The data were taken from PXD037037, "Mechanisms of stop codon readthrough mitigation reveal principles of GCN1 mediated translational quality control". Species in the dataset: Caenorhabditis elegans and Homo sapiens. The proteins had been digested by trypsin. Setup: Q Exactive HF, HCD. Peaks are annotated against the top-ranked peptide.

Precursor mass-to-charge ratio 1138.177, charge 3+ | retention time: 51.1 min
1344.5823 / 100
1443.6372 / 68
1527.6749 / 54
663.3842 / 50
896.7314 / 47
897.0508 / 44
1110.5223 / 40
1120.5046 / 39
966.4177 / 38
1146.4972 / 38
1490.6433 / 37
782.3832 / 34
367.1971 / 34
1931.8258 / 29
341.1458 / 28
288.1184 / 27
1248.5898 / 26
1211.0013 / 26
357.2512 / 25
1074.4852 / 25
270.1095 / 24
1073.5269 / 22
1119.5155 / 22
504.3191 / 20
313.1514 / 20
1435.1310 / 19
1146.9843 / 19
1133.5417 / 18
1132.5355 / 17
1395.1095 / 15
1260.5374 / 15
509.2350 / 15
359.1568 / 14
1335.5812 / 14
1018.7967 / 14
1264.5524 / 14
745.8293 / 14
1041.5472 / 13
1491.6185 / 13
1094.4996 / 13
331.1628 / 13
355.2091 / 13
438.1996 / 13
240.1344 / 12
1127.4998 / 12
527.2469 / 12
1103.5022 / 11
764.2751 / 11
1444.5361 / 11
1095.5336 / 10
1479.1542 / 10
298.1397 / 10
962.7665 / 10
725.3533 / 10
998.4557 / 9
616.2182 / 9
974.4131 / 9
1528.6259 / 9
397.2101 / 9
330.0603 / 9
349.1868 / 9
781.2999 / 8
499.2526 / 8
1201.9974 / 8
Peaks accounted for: 1344.5823 [y25(2+)]; 1443.6372 [y27(2+)]; 1527.6749 [y29(2+)]; 966.4177 [y17(2+)]; 1146.4972 [y21(2+)]; 1490.6433 [y13]; 782.3832 [y7]; 367.1971 [int PAPT]; 1931.8258 [y17]; 341.1458 [b4-H2O]; 288.1184 [b3]; 1211.0013 [y22(2+)]; 270.1095 [b3-H2O]; 313.1514 [int PSQ]; 1435.1310 [y27-NH3(2+)]; 1395.1095 [y26(2+)]; 1260.5374 [y23(2+)]; 509.2350 [b6-H2O]; 359.1568 [b4]; 1335.5812 [y25-H2O(2+)]; 1264.5524 [y11]; 745.8293 [y13(2+)]; 331.1628 [a4]; 355.2091 [y3]; 438.1996 [b5-H2O]; 240.1344 [int APA]; 1127.4998 [y10]; 527.2469 [b6]; 1479.1542 [y28(2+)]; 725.3533 [b8]; 998.4557 [y9]; 397.2101 [int PAVE]; 499.2526 [a6]; 1201.9974 [y22-H2O(2+)]
Likeliest peptide: ETGAPAPTPAVEGSSEPSQEPEHESEPNSEHAK
Posterior probability: 99%
Competing matches: none found
Elemental formula: C141H214N40O59
Calculated mass: 3411.4975 Da
Bonds covered: 16 of 32
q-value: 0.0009
Order not shown by the fragments: E1-G3, P9-A10, G13-E16, P17-E20, P21-E22, S25-E26, P27-E30, H31-K33